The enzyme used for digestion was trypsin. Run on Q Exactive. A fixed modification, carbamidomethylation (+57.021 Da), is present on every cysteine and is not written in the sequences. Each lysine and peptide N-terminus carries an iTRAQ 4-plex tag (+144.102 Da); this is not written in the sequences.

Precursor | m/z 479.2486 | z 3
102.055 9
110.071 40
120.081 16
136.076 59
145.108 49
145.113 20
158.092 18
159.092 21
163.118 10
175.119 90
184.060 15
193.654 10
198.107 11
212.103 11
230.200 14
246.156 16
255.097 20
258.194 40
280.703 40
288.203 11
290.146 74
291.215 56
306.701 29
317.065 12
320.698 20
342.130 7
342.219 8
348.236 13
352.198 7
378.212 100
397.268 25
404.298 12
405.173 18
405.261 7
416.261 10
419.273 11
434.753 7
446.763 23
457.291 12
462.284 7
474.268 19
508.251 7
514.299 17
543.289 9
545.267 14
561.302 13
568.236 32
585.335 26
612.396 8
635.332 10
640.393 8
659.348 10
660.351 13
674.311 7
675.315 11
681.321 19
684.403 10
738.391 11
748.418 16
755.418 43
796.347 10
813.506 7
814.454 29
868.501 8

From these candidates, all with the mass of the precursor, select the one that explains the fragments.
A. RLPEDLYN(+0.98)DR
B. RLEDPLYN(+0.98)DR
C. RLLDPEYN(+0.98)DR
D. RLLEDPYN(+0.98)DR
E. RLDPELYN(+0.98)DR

(A)

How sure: 99%
Fragment annotation: 175.12 [y(1)], 290.15 [y(2)], 405.17 [y(3)], 568.24 [y(4)], 681.32 [y(5)], 796.35 [y(6)], 640.39 [b(4)], 320.70 [b(4)^2+], 755.42 [b(5)], 378.21 [b(5)^2+], 868.50 [b(6)], 434.75 [b(6)^2+], 158.09 [y(1)-17], 397.27 [b(2)-17], 738.39 [b(5)-17], 612.40 [a(4)], 342.13 [int PED], 102.06 [immonium E], 136.08 [immonium Y], 145.11 [tag ion]